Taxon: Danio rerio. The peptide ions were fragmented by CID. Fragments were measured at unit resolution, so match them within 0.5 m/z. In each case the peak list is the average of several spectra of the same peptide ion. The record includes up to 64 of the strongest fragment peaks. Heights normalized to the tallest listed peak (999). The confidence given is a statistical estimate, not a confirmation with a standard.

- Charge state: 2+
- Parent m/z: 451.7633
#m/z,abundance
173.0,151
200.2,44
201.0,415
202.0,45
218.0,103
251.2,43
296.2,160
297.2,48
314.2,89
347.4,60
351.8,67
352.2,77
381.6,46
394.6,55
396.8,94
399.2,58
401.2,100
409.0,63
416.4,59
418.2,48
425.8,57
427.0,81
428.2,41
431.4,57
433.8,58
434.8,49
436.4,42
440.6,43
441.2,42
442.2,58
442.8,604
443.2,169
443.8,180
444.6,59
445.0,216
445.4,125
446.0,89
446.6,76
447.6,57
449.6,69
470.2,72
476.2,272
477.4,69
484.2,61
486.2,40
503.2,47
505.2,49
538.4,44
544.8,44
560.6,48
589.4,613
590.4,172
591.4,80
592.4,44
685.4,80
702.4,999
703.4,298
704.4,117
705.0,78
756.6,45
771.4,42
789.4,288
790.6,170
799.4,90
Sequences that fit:
1. ISLLEEAK [99%]
Formula: C40H71N9O14
Fragment assignments: 173.0 a2, 200.2 y2-H2O, 201.0 b2, 218.0 y2, 296.2 b3-H2O, 314.2 b3, 442.8 precursor-H2O++, 476.2 y4, 477.4 y4 isotope, 538.4 b5-H2O, 589.4 y5, 590.4 y5 isotope, 702.4 y6, 703.4 y6 isotope, 771.4 y7-H2O, 789.4 y7, 790.6 y7 isotope